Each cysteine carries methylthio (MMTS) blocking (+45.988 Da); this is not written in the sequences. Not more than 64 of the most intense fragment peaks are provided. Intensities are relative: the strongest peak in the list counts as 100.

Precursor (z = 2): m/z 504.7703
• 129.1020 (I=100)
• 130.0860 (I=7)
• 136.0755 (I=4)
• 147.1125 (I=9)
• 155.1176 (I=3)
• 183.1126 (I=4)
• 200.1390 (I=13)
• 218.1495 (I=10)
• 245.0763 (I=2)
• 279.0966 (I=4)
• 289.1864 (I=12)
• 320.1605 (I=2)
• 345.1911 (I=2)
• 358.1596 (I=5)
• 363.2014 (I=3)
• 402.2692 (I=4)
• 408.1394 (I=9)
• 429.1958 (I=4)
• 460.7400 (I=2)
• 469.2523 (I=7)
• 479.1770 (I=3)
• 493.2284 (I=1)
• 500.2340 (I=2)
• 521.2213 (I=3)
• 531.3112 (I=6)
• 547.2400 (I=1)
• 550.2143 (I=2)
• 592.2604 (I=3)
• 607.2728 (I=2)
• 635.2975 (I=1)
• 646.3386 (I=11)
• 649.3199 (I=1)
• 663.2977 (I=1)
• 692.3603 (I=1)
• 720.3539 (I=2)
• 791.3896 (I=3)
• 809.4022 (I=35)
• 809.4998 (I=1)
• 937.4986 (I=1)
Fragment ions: y1+ +K = 147.1125, y2+ +A = 218.1495, y3+ +A = 289.1864, y4+ +I = 402.2692, y5+ +E = 531.3112, y6+ +D = 646.3386, y7+ +Y = 809.4022, y8+ +K = 937.4986, y8++ = 469.2523, b2+ +AK = 200.1390, b3+ +Y = 363.2014, b5+ +DE = 607.2728, b6+ +I = 720.3539, b7+ +A = 791.3896, y1-H2O+ = 129.1020, y1-NH3+ = 130.0860, y8-NH3++ = 460.7400, b2-NH3+ = 183.1126, b3-H2O+ = 345.1911, a6+ = 692.3603, internal DE = 245.0763, internal YD = 279.0966, internal DEI = 358.1596, internal YDE = 408.1394, internal DEIA = 429.1958, internal YDEI = 521.2213, Imm-Y = 136.0755
Ranking: {"AKYDEIAAK": "99%"}
Mods: none | Formula: C45H73N11O15 | Calculated mass: 1007.5288 Da | Precursor mass error: -2.7 ppm | Bonds covered: 8 of 8 | Precursor neutral mass: 1007.526 Da | Stretches of unproven order: none

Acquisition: Origin (species): Marchantia polymorpha. The proteins underwent trypsin digestion. Instrument = Orbitrap Exploris 480; fragmentation = HCD.